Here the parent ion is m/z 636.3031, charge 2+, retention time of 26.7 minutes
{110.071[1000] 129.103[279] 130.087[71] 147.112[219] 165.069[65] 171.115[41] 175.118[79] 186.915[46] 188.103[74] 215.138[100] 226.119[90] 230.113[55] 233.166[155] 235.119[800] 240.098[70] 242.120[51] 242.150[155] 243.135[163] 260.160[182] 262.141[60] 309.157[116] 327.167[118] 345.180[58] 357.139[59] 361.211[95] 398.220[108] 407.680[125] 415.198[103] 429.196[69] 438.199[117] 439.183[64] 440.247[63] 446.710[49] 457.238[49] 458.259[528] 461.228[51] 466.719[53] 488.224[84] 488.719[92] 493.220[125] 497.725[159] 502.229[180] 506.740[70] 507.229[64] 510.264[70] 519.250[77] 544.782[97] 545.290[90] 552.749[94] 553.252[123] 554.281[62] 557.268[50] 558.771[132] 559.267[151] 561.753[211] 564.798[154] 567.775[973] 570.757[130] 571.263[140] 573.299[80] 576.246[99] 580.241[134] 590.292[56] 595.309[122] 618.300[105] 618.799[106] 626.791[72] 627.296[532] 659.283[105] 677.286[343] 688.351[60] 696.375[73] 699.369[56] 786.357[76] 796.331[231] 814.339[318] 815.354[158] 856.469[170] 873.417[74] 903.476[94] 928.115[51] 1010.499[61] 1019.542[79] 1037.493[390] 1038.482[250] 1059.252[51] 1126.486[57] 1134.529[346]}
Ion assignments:
* 260.16 = y2 +QI
* 361.21 = y3 +T
* 458.26 = y4 +P
* 595.31 = y5 +H
* 696.38 = y6 +T
* 1037.49 = y9 +PED
* 519.25 = y9 2+
* 1134.53 = y10 +P
* 567.78 = y10 2+
* 235.12 = b2 +HP
* 576.25 = b5 +PED
* 677.29 = b6 +T
* 814.34 = b7 +H
* 407.68 = b7 2+
* 570.76 = b10 2+ +PTQ
* 242.15 = y2-H2O
* 243.14 = y2-NH3
* 440.25 = y4-H2O
* 558.77 = y10-H2O 2+
* 559.27 = y10-NH3 2+
* 659.28 = b6-H2O
* 796.33 = b7-H2O
* 497.73 = b9-H2O 2+
* 561.75 = b10-H2O 2+
* 786.36 = a7
* 627.30 = p-H2O 2+
* 230.11 = int TQ
* 309.16 = int PTQ-H2O
* 327.17 = int PTQ
* 439.18 = int PPED
* 110.07 = imm(H)
* 571.26 = b10 2+ 13C
Call: HPPEDTHPTQI
Est. probability: 99%
Mods: none
Molecular formula: C55H82N16O19
Intensity explained: 61%
Bond coverage: 8 of 10
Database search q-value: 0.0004
Organism: Rattus norvegicus
Order not shown by the fragments: P3-D5

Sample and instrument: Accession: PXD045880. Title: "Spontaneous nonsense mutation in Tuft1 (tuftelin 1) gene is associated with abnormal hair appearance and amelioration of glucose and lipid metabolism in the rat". The sample derives from Rattus norvegicus. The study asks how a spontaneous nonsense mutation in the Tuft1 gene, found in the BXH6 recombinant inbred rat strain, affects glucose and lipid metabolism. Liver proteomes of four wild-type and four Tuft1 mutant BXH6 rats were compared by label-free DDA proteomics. Sample details: strain: BXH6 recombinant inbred; material: liver; genotype: Tuft1 nonsense mutant. Enzymatic digestion was performed using trypsin. Instrument = Orbitrap Exploris 480; fragmentation = HCD.